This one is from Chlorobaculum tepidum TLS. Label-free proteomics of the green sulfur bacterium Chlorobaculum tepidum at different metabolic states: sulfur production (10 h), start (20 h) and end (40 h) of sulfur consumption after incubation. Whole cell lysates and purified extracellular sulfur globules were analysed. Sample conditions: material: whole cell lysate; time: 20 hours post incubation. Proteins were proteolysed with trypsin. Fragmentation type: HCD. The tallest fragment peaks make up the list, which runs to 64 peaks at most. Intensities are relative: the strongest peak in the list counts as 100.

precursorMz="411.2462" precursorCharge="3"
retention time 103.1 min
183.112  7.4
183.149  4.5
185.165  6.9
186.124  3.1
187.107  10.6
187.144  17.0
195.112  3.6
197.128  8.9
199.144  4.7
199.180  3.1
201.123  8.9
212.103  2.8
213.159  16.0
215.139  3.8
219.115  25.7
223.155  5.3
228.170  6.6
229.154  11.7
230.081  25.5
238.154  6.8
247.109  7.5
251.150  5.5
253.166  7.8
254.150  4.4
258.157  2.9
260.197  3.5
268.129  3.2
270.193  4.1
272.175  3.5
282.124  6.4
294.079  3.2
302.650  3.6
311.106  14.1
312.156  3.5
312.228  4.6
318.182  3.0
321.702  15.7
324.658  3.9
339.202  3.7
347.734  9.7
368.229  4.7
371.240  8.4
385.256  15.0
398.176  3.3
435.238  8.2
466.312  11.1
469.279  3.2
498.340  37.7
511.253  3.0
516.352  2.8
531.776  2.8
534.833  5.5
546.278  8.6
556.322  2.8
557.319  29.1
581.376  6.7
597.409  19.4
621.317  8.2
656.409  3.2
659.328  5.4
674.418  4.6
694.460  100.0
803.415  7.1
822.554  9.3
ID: YM[Oxidation]VKPVIRPL 99%
Calculated monoisotopic mass: 1230.7159 Da
Precursor mass error: +0.7 ppm
Cleavages seen: 8 of 9
Organism: Chlorobaculum tepidum
Observed mass: 1230.717 Da
Termini: one end was not made by the enzyme
Order not shown by the fragments: P9-L10
Peak annotations:
mz,ion
694.460,y6
498.340,y4
597.409,y5
385.256,y3
311.106,b2
229.154,y2
466.312,internal PVIR
347.734,y6 2+
822.554,y7
247.109,b2-CH4SO
534.833,y9 2+
368.229,y3-NH3